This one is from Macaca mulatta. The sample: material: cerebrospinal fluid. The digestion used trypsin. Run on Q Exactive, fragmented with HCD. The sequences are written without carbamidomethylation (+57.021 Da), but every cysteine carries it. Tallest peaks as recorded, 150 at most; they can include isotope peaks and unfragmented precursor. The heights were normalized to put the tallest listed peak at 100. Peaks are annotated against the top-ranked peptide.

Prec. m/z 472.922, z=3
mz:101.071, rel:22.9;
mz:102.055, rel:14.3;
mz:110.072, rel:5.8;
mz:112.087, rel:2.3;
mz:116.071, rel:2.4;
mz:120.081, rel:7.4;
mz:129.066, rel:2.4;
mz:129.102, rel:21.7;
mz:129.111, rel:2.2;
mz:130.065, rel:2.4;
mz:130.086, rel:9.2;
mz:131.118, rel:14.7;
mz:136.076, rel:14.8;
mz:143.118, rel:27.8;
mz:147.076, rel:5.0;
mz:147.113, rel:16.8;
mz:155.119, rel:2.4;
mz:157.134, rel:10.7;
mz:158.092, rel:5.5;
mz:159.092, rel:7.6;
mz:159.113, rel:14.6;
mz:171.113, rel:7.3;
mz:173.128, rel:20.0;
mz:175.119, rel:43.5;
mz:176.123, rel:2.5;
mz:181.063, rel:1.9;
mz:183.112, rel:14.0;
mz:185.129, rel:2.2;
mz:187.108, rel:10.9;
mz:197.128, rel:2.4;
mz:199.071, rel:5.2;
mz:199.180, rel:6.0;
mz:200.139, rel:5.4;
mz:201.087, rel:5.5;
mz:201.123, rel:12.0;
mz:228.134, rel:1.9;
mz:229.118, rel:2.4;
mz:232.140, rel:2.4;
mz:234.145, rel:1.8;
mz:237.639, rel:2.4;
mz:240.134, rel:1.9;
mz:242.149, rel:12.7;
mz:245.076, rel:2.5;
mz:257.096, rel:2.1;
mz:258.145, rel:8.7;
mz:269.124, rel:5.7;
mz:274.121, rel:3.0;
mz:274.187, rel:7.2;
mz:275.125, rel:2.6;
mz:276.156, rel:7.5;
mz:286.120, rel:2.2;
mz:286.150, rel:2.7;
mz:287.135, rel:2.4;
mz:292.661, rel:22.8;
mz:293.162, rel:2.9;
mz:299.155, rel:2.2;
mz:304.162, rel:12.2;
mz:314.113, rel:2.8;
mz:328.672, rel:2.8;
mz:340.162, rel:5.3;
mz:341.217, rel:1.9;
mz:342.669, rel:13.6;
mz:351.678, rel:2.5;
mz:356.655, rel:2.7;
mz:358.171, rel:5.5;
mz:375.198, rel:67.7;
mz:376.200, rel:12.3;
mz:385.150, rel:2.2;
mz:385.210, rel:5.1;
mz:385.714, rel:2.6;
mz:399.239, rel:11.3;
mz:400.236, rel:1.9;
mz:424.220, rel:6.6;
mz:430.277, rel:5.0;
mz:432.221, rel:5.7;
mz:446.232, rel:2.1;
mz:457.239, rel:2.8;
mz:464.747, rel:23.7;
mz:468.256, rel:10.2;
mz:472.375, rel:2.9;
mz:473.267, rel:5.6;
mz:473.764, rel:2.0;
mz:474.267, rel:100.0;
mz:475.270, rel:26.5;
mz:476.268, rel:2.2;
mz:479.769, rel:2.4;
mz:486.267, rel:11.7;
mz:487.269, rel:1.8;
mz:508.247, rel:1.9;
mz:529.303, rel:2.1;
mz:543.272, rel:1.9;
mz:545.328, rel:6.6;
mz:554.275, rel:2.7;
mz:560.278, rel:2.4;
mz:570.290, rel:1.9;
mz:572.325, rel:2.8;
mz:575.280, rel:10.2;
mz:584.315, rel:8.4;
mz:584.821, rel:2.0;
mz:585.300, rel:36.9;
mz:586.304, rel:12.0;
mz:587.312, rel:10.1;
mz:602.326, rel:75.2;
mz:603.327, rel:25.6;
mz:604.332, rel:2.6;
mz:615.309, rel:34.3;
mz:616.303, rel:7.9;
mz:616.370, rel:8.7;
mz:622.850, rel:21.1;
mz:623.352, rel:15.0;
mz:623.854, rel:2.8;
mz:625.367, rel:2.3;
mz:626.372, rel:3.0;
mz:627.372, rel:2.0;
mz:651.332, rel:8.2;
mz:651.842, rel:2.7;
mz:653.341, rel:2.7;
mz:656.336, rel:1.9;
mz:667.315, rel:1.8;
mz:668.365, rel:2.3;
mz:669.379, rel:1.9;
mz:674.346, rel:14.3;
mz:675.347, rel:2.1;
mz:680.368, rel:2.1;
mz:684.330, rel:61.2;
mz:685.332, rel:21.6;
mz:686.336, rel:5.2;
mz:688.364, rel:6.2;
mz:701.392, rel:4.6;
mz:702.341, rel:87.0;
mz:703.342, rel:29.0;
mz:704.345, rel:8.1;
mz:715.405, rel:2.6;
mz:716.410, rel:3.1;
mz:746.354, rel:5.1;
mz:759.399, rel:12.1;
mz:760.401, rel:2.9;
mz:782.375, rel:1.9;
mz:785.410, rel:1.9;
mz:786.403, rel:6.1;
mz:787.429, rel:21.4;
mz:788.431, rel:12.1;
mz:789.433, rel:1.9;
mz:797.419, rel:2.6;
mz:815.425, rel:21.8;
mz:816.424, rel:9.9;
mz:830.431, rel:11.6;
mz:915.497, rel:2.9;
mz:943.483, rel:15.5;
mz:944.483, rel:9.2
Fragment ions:
ion	m/z
imm. Q	101.071
imm. E	102.055
imm. R-NH3	112.087
a1	129.111
internal-VA-CO	143.118
y1-NH3	158.092
internal-VA	171.113
internal-LS-CO	173.128
y1	175.119
y1 isotope	176.123
internal-LS-H2O	183.112
internal-QV-CO	200.139
internal-AE	201.087
internal-LS	201.123
internal-QV	228.134
y4^2	237.639
internal-LQ	242.149
b2-NH3	269.124
b2	286.150
y2-NH3	287.135
y5-H2O^2	292.661
y5-H2O^2 isotope	293.162
b5-H2O^2	299.155
y2	304.162
internal-LQV	341.217
b6-H2O^2	342.669
b6^2	351.678
y3-NH3	358.171
y3	375.198
y3 isotope	376.200
b3	399.239
y4-NH3	457.239
b4-H2O	468.256
b4	486.267
b4 isotope	487.269
y5-H2O	584.315
y5-NH3	585.300
y5-NH3 isotope	586.304
a5	587.312
y5	602.326
y5 isotope	603.327
y5 2nd isotope	604.332
b5	615.309
a6	674.346
a6 isotope	675.347
b6-H2O	684.330
b6-H2O isotope	685.332
b6-H2O 2nd isotope	686.336
b6	702.341
b6 isotope	703.342
b6 2nd isotope	704.345
y6	715.405
y7-NH3	785.410
a7	787.429
a7 isotope	788.431
a7 2nd isotope	789.433
b7-H2O	797.419
b7	815.425
b7 isotope	816.424
b8	943.483
b8 isotope	944.483
Peptide matches:
1. RELSESLQVAER, probability 99%
Modifications: none; Molecular formula: C58H101N19O22; Monoisotopic mass: 1415.7369 Da; Matched intensity: 61%; Protein's organism: Macaca mulatta; Order not shown by the fragments: R1-E2